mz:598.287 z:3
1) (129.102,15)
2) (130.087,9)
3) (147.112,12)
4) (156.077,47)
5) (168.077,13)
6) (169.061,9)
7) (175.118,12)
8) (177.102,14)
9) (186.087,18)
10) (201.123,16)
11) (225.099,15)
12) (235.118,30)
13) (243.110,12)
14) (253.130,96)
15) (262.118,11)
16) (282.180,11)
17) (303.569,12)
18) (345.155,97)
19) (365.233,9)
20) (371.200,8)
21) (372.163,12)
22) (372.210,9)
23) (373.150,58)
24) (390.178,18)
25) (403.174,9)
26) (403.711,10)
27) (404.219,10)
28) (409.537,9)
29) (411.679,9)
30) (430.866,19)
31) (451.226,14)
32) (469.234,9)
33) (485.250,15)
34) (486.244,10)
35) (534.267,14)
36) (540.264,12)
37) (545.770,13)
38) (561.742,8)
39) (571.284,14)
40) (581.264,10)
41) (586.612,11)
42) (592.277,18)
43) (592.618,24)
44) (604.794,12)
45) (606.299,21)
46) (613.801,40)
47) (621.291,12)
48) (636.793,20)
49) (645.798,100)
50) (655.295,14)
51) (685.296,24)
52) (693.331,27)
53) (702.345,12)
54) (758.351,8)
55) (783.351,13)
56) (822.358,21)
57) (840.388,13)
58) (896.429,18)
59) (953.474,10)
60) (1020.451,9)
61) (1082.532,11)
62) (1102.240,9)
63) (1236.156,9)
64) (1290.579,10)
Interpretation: QGGFLPGGGSLHSPM(ox)TPH
Conf.: very likely, 85%
Competing matches: something unlisted [long shot, 15%]
Modifications: oxidation on M15 | Calculated mass: 1791.8363 Da | Bond coverage: 8 of 17 | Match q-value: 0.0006 | Source protein: Homogentisate 1,2-dioxygenase (HGD, A0A3Q1N7G4) | Protein positions: 421-438 | Taxon: Bos taurus | Precursor neutral mass: 1791.839 Da
Peak annotations:
m/z 156.077: y1
m/z 168.077: b2-18
m/z 169.061: b2-17
m/z 186.087: b2
m/z 201.123: internal-SL
m/z 225.099: b3-18
m/z 235.118: y2-18
m/z 243.110: b3
m/z 253.130: y2
m/z 262.118: internal-GGF
m/z 372.163: b4-18
m/z 373.150: b4-17
m/z 390.178: b4
m/z 411.679: y7(2+)
m/z 485.250: b5-18
m/z 486.244: b5-17
m/z 534.267: y5-64
m/z 545.770: b12-18(2+)
m/z 592.277: precursor-18(3+)
m/z 592.618: precursor-17(3+)
m/z 613.801: y13-64(2+)
m/z 636.793: y13-18(2+)
m/z 645.798: y13(2+)
m/z 685.296: y6
m/z 693.331: y14-18(2+)
m/z 702.345: y14(2+)
m/z 822.358: y7
m/z 840.388: b10-18
m/z 953.474: b11-18
m/z 1290.579: y13

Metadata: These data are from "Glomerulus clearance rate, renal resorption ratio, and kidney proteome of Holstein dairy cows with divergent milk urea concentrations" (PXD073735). Species sampled: Bos taurus. Recorded for this sample: strain: German Holstein; material: kidney cortex and medulla; medium: total mixed ration, 15% crude protein. Digestion enzyme: trypsin. The instrument was Q Exactive HF.